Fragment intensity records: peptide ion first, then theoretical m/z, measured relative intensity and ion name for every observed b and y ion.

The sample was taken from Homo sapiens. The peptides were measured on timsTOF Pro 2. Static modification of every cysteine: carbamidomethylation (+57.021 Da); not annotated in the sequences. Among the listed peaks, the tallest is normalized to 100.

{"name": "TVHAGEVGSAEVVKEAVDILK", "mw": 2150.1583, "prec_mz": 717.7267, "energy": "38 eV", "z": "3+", "data": [[338.182,52,"b3"],[458.279,100,"y8^2+"],[488.308,70,"y4"],[519.746,70,"b11^2+"],[595.283,41,"b6"],[658.413,48,"y6"],[694.352,42,"b7"],[729.414,32,"y14^2+"],[747.383,94,"b15^2+"],[778.948,57,"y15^2+"],[787.456,32,"y7"],[838.405,14,"b9"],[843.470,35,"y16^2+"],[907.499,67,"y18^2+"],[909.442,51,"b10"],[1014.619,85,"y9"],[1038.485,16,"b11"],[1242.730,16,"y11"],[1457.821,16,"y14"]]}

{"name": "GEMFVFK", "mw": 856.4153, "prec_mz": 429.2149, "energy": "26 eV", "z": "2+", "data": [[294.181,60,"y2"],[393.250,47,"y3"],[465.180,22,"b4"],[540.318,100,"y4"],[671.359,15,"y5"]]}

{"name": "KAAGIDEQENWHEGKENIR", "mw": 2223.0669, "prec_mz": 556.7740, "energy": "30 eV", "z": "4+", "data": [[271.176,69,"b3"],[328.198,10,"b4"],[402.246,51,"y3"],[423.227,54,"y7^2+"],[441.282,72,"b5"],[491.757,100,"y8^2+"],[531.289,78,"y4"],[556.309,57,"b6"],[584.797,40,"y9^2+"],[641.818,26,"y10^2+"],[659.383,90,"y5"],[685.352,84,"b7"],[706.339,75,"y11^2+"],[716.405,24,"y6"],[813.410,14,"b8"],[845.448,84,"y7"],[892.403,42,"y14^2+"],[982.506,32,"y8"]]}

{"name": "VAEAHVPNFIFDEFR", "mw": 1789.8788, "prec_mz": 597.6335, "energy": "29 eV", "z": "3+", "data": [[322.187,62,"y2"],[409.711,33,"b8^2+"],[451.230,47,"y3"],[483.246,32,"b9^2+"],[508.251,73,"b5"],[566.257,53,"y4"],[592.790,38,"y9^2+"],[607.320,100,"b6"],[704.373,26,"b7"],[713.325,89,"y5"],[746.373,29,"y12^2+"],[810.894,37,"y13^2+"],[818.416,37,"b8"],[826.409,8,"y6"],[965.484,47,"b9"],[973.478,8,"y7"],[1078.568,9,"b10"],[1087.521,18,"y8"],[1184.573,45,"y9"],[1283.642,33,"y10"]]}

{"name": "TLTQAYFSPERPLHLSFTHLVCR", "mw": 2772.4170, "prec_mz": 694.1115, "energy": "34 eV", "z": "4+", "data": [[215.139,72,"b2"],[316.187,58,"b3"],[335.150,71,"y2"],[342.684,58,"y5^2+"],[434.218,49,"y3"],[444.245,49,"b4"],[466.742,83,"y7^2+"],[510.258,49,"y8^2+"],[515.282,42,"b5"],[547.302,88,"y4"],[566.800,79,"y9^2+"],[684.361,37,"y5"],[785.409,57,"y6"],[931.496,42,"y15^2+"],[932.477,13,"y7"],[975.012,51,"y16^2+"],[1048.547,100,"y17^2+"],[1130.078,55,"y18^2+"],[1132.593,32,"y9"],[1165.597,55,"y19^2+"],[1170.610,51,"b20^2+"],[1294.643,37,"b11"]]}